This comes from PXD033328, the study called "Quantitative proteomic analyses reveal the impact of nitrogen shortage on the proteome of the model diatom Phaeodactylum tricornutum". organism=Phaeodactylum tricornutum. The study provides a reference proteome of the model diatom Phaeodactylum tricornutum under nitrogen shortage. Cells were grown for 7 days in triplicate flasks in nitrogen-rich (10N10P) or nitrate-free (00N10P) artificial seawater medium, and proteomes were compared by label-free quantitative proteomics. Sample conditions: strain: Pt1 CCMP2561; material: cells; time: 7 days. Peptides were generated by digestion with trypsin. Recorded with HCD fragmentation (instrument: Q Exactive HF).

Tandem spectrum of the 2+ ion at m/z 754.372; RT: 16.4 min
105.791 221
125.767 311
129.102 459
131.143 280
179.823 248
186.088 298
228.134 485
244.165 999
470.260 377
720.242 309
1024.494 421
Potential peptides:
1) LNANAPQEAEPEPK (probable)
Modifications: none; Elemental formula: C64H102N18O24; Calculated monoisotopic mass: 1506.7314 Da; Explained intensity: 69%; Backbone bonds with an ion: 4 of 13; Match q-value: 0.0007; Precursor neutral mass: 1506.729 Da; Residues the ladder does not order: L1-N2, A3-A5, P6-E10, P11-E12, P13-K14
Peaks accounted for:
y1-H2O+	129.102
int. NA	186.088
b2+	228.134
y2+	244.165
y4+	470.260
y9+	1024.494